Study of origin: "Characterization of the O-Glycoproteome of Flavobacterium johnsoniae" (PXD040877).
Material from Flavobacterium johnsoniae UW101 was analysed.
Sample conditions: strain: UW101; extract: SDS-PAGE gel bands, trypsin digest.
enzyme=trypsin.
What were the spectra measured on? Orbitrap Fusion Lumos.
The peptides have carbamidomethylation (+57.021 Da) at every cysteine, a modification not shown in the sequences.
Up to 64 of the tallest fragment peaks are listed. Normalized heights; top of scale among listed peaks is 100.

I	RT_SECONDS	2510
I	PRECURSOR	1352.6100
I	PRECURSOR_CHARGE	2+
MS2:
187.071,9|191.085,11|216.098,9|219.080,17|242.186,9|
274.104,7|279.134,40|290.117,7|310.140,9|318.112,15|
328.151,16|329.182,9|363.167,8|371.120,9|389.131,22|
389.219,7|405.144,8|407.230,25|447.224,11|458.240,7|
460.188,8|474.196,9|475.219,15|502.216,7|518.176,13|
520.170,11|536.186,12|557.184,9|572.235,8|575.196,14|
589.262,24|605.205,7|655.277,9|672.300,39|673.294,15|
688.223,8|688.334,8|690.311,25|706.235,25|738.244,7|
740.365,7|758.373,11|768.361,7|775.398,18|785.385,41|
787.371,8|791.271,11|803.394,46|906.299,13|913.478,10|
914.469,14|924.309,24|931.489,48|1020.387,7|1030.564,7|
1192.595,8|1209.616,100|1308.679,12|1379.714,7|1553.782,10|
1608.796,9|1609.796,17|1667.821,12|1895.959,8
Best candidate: SMMGESDADINSSAVPTEFNTLKPY
Est. probability: 99%
Modified residues: none
Calculated mass: 2703.2044 Da
Precursor mass error: +0.4 ppm
Intensity explained: 51%
Cleavages seen: 12 of 24
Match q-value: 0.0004
Source protein: Two component regulator three Y domain protein (Fjoh_0602, A5FMD2)
Location: 1493-1517
Measured neutral mass: 2703.205 Da
Cleavage: one end was not made by the enzyme
Order not fixed by the main ion series: S1-M2, M3-E5, S6-D7, P16-L22, P24-Y25
Fragment ions:
279.134  y2
407.230  y3
1209.616  y10
1308.679  y11
1379.714  y12
1553.782  y14
1667.821  y15
1895.959  y17
219.080  b2
536.186  b5
738.244  b7
924.309  b9
389.219  y3-H2O
1192.595  y10-NH3
389.131  b4-H2O
518.176  b5-H2O
605.205  b6-H2O
791.271  b8-H2O
906.299  b9-H2O
191.085  a2
274.104  internal-GES
310.140  internal-PTE-H2O
318.112  internal-MGE
328.151  internal-PTE
329.182  internal-NTL
363.167  internal-FNT
405.144  internal-MGES
475.219  internal-PTEF
589.262  internal-PTEFN
690.311  internal-PTEFNT